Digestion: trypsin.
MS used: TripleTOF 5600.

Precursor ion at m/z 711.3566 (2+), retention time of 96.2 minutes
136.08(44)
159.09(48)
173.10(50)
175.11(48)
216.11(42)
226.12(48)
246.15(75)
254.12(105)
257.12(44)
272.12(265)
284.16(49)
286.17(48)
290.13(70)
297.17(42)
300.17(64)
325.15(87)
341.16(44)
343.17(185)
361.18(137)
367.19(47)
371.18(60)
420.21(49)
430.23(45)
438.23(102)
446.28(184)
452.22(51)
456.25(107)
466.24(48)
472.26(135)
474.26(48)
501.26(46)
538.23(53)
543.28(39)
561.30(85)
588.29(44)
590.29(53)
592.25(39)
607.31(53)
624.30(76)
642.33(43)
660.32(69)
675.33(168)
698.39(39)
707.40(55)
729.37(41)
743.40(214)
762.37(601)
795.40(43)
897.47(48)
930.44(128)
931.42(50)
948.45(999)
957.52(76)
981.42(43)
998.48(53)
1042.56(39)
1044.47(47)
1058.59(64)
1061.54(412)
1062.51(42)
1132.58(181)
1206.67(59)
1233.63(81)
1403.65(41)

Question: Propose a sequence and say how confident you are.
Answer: STTALWSNDSLAR [0.99]

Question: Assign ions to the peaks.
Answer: 948.45 [y8], 762.37 [y7], 1061.54 [y9], 272.12 [b3-H2O], 343.17 [b4-H2O], 446.28 [y4], 1132.58 [y10], 675.33 [y6], 361.18 [b4], 472.26 [internal TALW], 930.44 [y8-H2O], 456.25 [b5-H2O], 561.30 [y5], 1233.63 [y11], 246.15 [y2], 290.13 [b3], 300.17 [internal LW], 931.42 [y8-NH3], 159.09 [imm W], 474.26 [b5], 642.33 [b6-H2O], 729.37 [b7-H2O], 543.28 [y5-H2O]

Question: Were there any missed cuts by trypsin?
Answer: No site was missed.

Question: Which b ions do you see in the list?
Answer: b3, b4 and b5.